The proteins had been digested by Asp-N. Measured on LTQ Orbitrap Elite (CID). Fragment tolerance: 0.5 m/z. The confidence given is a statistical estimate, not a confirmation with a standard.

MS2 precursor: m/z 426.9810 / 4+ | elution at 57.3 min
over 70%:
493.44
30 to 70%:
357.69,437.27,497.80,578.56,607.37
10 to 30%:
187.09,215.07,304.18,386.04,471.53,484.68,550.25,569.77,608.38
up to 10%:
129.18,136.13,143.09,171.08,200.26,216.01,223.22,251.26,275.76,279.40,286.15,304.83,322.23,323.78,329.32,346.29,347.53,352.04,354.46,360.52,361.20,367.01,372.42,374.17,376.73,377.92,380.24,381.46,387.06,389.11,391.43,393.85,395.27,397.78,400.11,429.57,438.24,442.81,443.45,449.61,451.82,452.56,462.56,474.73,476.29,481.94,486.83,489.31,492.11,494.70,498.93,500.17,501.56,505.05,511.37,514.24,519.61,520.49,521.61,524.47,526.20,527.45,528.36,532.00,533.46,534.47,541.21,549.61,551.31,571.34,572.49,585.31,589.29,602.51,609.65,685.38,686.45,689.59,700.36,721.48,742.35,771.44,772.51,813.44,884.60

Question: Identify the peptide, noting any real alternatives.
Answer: {"DVAKNGKSQGLGLDRF": "very high"}

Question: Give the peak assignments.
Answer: 322.23 is y2, 437.27 is y3, 550.25 is y4, 607.37 is y5, 497.80 is y14^3, 215.07 is b2, 286.15 is b3, 528.36 is b5, 585.31 is b6, 357.69 is b7^2, 493.44 is b10^2, 367.01 is b11^3, 578.56 is b12^2, 386.04 is b12^3, 187.09 is a2, 304.18 is y2-H2O or y5^2, 484.68 is b10-H2O^2 or b10-NH3^2, 569.77 is b12-NH3^2 or b12-H2O^2, 438.24 is y3 iso1, 551.31 is y4 iso1, 608.38 is y5 iso1

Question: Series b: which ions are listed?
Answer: b2, b3, b5, b6, b7, b10, b11 and b12.

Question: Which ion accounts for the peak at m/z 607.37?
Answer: m/z 607.37 is due to y5, that is, the last 5 residues (GLDRF), charge 1+.

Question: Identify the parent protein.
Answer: Hydroxymethylglutaryl-CoA synthase (hcs1, P54874), residues 229 to 244.

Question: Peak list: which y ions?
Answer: y2, y3, y4, y5 and y14.